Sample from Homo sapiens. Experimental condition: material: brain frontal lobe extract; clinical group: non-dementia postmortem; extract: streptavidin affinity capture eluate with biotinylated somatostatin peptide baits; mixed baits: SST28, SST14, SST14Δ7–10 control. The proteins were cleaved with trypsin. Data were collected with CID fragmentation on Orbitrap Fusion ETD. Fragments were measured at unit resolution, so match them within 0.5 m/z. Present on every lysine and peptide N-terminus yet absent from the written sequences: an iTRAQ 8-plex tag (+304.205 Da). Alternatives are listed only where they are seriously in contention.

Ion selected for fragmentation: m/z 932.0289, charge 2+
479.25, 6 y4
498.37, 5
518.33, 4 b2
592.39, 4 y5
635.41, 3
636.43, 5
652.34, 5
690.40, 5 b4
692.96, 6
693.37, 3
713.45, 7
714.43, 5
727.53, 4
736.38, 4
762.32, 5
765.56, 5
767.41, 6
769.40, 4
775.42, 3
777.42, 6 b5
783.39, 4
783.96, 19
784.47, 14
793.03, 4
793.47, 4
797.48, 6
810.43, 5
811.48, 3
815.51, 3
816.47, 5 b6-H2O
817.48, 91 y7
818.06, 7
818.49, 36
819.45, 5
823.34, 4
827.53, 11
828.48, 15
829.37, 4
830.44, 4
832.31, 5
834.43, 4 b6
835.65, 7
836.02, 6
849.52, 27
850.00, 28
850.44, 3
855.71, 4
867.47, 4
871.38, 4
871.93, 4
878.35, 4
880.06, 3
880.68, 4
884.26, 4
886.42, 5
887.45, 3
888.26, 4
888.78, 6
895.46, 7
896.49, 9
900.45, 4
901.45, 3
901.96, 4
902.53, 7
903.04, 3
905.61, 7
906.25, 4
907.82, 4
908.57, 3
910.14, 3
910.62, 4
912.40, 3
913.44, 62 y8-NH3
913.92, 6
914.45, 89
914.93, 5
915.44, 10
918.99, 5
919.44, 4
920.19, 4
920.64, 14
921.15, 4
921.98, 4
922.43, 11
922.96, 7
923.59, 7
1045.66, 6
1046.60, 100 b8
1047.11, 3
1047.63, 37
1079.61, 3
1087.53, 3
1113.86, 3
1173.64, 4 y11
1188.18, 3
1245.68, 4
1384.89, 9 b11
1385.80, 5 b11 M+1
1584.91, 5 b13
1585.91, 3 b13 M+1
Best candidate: NVTASGVIPQISLIM(+15.99)
Confidence: 99%
Elemental formula: C75[13C]7H143N20[15N]O25S | Monoisotopic mass: 1862.0490 Da | Explained intensity: 33% | Source protein: Propionyl-CoA carboxylase beta chain, mitochondrial (PCCB, P05166) | Protein positions: 183-197 | Organism: Homo sapiens | Precursor neutral mass: 1862.043 Da